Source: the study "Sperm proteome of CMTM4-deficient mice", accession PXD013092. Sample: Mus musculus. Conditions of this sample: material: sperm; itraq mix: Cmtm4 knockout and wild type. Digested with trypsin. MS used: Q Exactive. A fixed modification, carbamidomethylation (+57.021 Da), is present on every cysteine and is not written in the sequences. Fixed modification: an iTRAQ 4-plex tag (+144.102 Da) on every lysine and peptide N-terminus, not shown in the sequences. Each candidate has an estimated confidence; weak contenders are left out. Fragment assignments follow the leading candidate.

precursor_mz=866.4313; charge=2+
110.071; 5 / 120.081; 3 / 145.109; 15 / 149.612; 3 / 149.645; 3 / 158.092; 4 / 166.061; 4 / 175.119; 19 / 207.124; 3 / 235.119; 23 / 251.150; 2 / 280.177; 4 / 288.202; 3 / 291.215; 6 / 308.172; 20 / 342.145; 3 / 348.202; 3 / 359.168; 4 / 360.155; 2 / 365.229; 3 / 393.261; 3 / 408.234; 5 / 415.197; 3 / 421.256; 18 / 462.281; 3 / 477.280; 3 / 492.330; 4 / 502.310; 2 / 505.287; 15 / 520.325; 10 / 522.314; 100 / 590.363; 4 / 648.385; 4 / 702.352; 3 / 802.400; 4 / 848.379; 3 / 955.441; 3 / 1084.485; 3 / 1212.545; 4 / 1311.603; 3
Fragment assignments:
110.07: imm. H
145.11: whole tag
158.09: y1-17
175.12: y1
207.12: internal PH-28
235.12: internal PH
251.15: internal HL
280.18: a1
288.20: y2
308.17: b1
348.20: internal PHL
393.26: a2
408.23: y3-17
421.26: b2
492.33: a3
502.31: b3-18
505.29: y4-17
520.33: b3
522.31: y4
648.39: b4
955.44: y8
1084.49: y9
1212.55: y10
1311.60: y11
First choice: YLVQECSADPHLR
Conf.: high
Modifications: only the fixed ones | Chemical formula: C72[13C]3H118N21[15N]O23S | Precursor mass error: -3.0 ppm | Intensity explained: 84% | Bonds covered: 8 of 12 | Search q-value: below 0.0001 | From protein: Espin (Espn, Q9ET47) | Organism: Mus musculus | Order not shown by the fragments: C6-D9, P10-H11